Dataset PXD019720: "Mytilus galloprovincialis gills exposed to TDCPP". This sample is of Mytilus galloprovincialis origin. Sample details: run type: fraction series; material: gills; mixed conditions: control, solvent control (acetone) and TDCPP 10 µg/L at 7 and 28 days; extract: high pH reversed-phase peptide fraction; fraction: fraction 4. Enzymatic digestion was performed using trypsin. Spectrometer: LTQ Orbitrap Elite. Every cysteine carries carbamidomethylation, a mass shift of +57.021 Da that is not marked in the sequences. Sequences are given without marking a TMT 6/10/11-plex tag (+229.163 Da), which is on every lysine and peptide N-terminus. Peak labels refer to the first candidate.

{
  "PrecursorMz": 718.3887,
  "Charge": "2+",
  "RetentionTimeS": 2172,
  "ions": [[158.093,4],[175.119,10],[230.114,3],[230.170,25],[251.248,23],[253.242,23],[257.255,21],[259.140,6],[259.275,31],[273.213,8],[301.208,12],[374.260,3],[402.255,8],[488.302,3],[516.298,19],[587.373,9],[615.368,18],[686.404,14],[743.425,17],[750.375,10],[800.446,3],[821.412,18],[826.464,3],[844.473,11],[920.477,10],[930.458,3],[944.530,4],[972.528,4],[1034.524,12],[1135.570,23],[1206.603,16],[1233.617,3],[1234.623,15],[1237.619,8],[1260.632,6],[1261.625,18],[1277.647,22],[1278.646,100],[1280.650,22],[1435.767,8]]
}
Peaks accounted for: y1-NH3 at 158.09; y1 at 175.12; int(AGT) at 230.11; intact tag at 230.17; y2-NH3 at 259.14; a1 at 273.21; b1 at 301.21; a2 at 374.26; b2 at 402.26; a3 at 488.30; b3 at 516.30; a4 at 587.37; b4 at 615.37; b5 at 686.40; b6 at 743.43; y7 at 750.38; y8 at 821.41; b7-H2O at 826.46; b7 at 844.47; y9 at 920.48; b8 at 972.53; y10 at 1034.52; y11 at 1135.57; parent at 1435.77
Peptide: ATNVAGTQTSTR
Conf.: 0.99
Modified residues: only the fixed ones
Elemental formula: C55[13C]4H103N18[15N]O22
Monoisotopic mass: 1434.7630 Da
Precursor error: -0.1 ppm
Matched intensity: 45%
Backbone bonds with an ion: 9 of 11
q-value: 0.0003
Source protein: Ig-like domain-containing protein (MGAL_10B015578, A0A8B6HCT8)
Species: Mytilus galloprovincialis
Neutral mass: 1434.763 Da
Order taken from the database: T9-T11